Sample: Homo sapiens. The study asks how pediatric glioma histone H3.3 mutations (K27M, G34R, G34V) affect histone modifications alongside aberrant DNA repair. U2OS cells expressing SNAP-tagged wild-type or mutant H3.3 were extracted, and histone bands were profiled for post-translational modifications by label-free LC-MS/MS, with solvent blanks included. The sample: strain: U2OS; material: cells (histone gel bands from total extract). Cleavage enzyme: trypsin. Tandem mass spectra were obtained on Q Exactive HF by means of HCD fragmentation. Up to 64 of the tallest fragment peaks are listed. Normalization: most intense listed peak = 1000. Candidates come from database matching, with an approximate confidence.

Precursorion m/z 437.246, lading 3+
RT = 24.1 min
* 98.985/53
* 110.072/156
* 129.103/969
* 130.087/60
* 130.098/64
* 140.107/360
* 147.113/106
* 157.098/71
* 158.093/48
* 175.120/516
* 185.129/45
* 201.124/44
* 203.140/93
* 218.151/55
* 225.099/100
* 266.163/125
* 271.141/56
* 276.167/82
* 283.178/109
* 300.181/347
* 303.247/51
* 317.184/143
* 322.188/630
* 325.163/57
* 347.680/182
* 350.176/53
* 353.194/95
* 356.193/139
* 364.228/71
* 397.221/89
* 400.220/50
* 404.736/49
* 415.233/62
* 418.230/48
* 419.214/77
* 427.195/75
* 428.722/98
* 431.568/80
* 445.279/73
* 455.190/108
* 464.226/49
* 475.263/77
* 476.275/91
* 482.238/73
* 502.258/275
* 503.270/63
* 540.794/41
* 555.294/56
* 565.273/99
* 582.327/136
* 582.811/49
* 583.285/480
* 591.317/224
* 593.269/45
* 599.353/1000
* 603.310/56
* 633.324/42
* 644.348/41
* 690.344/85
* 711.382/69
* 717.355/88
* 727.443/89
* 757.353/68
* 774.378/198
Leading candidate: KTESHKPGKNK[Propionyl] (moderate, 65%); alternatively KTESHKPGK[Propionyl]NK (very low, 15%)
Neutral mass: 1308.716 Da
Ion assignments (top candidate):
* 599.353 = y5
* 583.285 = b5
* 300.181 = y5(2+)
* 591.317 = y10(2+)
* 347.680 = b6-NH3(2+)
* 110.072 = imm(H)
* 317.184 = y2
* 356.193 = b6(2+)
* 582.327 = y5-NH3
* 283.178 = int. KPG
* 455.190 = int. TESH
* 565.273 = b5-H2O
* 353.194 = int. SHK
* 203.140 = y1
* 476.275 = y8(2+)
* 397.221 = int. PGKN
* 727.443 = y6
* 431.568 = parent-NH3(3+)
* 482.238 = int. ESHK
* 445.279 = y3
* 364.228 = y6(2+)
* 711.382 = b6
* 555.294 = a5
* 582.811 = y10-NH3(2+)
* 185.129 = y1-H2O
* 540.794 = y9(2+)